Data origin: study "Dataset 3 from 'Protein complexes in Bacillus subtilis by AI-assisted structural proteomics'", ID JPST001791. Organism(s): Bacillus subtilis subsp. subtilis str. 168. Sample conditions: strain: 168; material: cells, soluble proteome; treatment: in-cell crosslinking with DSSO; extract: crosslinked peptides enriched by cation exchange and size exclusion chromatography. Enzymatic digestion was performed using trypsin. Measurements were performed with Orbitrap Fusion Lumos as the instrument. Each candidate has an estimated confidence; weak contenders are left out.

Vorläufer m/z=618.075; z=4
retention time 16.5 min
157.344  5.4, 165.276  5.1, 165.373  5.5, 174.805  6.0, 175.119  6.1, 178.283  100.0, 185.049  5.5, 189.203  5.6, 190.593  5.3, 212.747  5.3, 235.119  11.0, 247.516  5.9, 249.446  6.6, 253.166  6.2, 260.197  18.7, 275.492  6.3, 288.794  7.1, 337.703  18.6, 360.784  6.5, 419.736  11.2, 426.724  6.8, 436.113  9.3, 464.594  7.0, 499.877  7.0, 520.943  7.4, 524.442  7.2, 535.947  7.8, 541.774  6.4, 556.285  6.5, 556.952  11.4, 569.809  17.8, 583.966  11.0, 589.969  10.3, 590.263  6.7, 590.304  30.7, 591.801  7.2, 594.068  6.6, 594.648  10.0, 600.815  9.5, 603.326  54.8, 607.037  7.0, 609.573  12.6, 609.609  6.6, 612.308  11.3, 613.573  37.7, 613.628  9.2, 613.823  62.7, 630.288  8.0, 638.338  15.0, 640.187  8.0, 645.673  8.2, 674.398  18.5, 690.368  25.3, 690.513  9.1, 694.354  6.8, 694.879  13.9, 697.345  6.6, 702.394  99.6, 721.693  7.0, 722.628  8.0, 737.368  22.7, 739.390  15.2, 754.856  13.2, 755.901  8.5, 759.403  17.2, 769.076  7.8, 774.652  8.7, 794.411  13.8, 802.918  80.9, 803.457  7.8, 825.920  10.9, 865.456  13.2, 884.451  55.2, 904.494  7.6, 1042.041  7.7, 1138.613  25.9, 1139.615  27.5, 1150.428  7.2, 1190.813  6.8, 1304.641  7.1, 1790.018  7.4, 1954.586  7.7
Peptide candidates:
  IREFGVYSELHPHTLTAEEIK (99%)
PTMs: none; Elemental formula: C112H173N29O34; Monoisotopic mass: 2468.2700 Da; Intensity explained: 54%; Bonds covered: 12 of 20; Observed mass: 2468.271 Da; Order not fixed by the main ion series: I1-G5, P12-H13, T16-E18, I20-K21
Assignments:
ion	m/z
int HP	235.119
b2-17	253.166
y2	260.197
b14^3+	556.285
y10^2+	569.809
y15^3+	589.969
b5	603.326
precursor-18^4+	613.573
precursor-17^4+	613.823
y11^2+	638.338
a6	674.398
y6	690.368
b18^3+	694.354
y12^2+	694.879
b6	702.394
b19^3+	737.368
y13^2+	759.403
y14-17^2+	794.411
y14^2+	802.918
y7	803.457
b7	865.456
y15^2+	884.451
y8	904.494
y10	1138.613
y10 isotope	1139.615